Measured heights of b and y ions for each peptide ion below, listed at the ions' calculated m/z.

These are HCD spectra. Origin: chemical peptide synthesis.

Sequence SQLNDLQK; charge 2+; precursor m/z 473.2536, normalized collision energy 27
147.113  80 y1,
216.098  599 b2,
275.171  70 y2,
329.182  50 b3,
388.255  70 y3,
429.738  20 y7(2+),
503.282  70 y4,
558.252  20 b5,
617.325  350 y5,
730.409  999 y6

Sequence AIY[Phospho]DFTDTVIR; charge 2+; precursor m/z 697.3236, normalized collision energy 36
175.119  400 y1,
185.128  440 b2,
288.203  150 y2,
387.271  120 y3,
428.158  200 b3,
488.319  739 y4,
543.185  160 b4,
603.346  290 y5,
704.394  599 y6,
851.462  719 y7,
966.489  669 y8,
1209.519  999 y9

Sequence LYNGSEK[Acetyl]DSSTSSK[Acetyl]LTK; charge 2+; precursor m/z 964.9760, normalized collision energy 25
147.113  80 y1,
248.160  210 y2,
277.155  150 b2,
361.245  190 y3,
391.198  150 b3,
448.219  70 b4,
531.350  80 y4,
535.251  70 b5,
618.382  130 y5,
664.294  110 b6,
705.414  160 y6,
741.370  20 y13(2+),
769.881  70 y14(2+),
806.462  160 y7,
826.902  999 y15(2+),
834.399  160 b7,
891.923  20 b16(2+),
893.494  240 y8,
908.434  190 y16(2+),
949.426  140 b8,
980.526  360 y9,
1036.458  60 b9,
1095.553  609 y10,
1224.538  20 b11,
1265.658  470 y11,
1394.701  260 y12,
1481.733  120 y13,
1538.754  250 y14,
1652.797  70 y15,
1681.792  20 b15

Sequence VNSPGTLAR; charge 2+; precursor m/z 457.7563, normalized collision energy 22
175.119  30 y1,
214.119  989 b2,
246.156  50 y2,
301.151  639 b3,
307.685  410 y6(2+),
351.201  500 y7(2+),
359.240  60 y3,
408.222  70 y8(2+),
460.288  70 y4,
517.309  190 y5,
614.362  999 y6,
701.394  799 y7,
815.437  140 y8

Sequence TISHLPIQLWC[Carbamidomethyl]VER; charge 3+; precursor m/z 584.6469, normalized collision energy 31
175.119  150 y1,
215.139  80 b2,
276.661  10 b5(2+),
282.134  40 y4(2+),
304.162  70 y2,
325.187  110 b6(2+),
375.174  100 y5(2+),
381.729  50 b7(2+),
403.230  210 y3,
431.716  20 y6(2+),
439.230  130 b4,
445.758  150 b8(2+),
502.300  30 b9(2+),
552.314  609 b5,
563.261  929 y4,
649.367  140 b6,
749.340  999 y5,
762.451  320 b7,
769.401  30 y12(2+),
862.424  649 y6,
890.509  260 b8,
990.483  130 y7,
1003.594  150 b9,
1189.673  10 b10,
1200.619  70 y9

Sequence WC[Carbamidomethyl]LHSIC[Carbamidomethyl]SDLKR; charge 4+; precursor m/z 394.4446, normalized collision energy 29
175.119  589 y1,
208.653  999 y3(2+),
266.166  60 y4(2+),
303.214  739 y2,
372.526  300 y9(3+),
389.697  230 y6(2+),
410.220  60 y10(3+),
416.298  410 y3,
463.564  60 y11(3+),
489.755  90 y8(2+),
531.325  410 y4,
558.285  160 y9(2+),
618.357  420 y5,
778.388  340 y6,
978.504  50 y8

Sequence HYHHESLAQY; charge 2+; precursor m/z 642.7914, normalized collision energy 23
182.081  30 y1,
301.130  90 b2,
310.140  140 y2,
381.177  40 y3,
424.201  20 y7(2+),
438.188  30 b3,
452.707  50 b7(2+),
488.225  200 b8(2+),
552.255  999 b9(2+),
575.247  40 b4,
704.290  50 b5,
791.322  30 b6,
847.394  30 y7,
904.406  110 b7,
975.443  300 b8,
984.453  80 y8,
1103.502  40 b9,
1147.517  30 y9

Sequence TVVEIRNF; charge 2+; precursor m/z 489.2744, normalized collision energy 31
166.086  10 y1,
201.123  340 b2,
280.129  10 y2,
300.192  20 b3,
436.230  50 y3,
549.314  340 y4,
678.357  360 y5,
777.425  999 y6,
876.494  30 y7

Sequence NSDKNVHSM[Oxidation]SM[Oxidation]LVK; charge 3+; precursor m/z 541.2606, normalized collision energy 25
147.113  410 y1,
202.082  310 b2,
246.181  70 y2,
317.109  90 b3,
398.191  569 b7(2+),
414.204  160 y7(2+),
482.733  190 y8(2+),
532.267  170 y9(2+),
589.289  260 y10(2+),
632.258  420 b11(2+),
653.336  430 y11(2+),
658.315  80 b6,
688.800  769 b12(2+),
710.850  999 y12(2+),
738.334  559 b13(2+),
740.368  60 y6,
754.366  649 y13(2+),
827.400  400 y7

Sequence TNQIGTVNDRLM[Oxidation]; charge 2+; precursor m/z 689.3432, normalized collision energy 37
166.053  127 y1,
216.098  647 b2,
279.137  28 y2,
344.156  676 b3,
435.238  155 y3,
457.241  42 b4,
550.265  70 y4,
664.308  324 y5,
763.377  225 y6,
864.424  169 y7,
921.446  999 y8,
1034.530  295 y9,
1162.589  42 y10

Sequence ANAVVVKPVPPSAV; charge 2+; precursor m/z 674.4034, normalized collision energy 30
118.086  80 y1,
186.087  450 b2,
257.124  779 b3,
356.193  549 b4,
455.261  330 b5,
470.261  100 y5,
569.329  999 y6,
779.477  969 b8,
893.545  140 y9,
992.614  230 y10,
1091.682  100 y11,
1162.719  70 y12

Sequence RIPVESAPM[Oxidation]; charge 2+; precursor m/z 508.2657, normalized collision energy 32
166.053  240 y1,
263.106  999 y2,
270.192  40 b2,
334.143  30 y3,
466.314  30 b4,
595.356  90 b5,
682.388  140 b6,
753.425  549 b7

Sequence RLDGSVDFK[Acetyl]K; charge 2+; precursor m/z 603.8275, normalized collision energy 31
147.113  320 y1,
270.192  40 b2,
317.218  390 y2,
385.219  300 b3,
464.287  330 y3,
529.273  20 b5,
530.775  20 b9(2+),
579.314  70 y4,
628.341  90 b6,
743.368  999 b7,
822.436  130 y7,
890.437  440 b8,
937.463  30 y8,
1050.547  20 y9,
1060.542  490 b9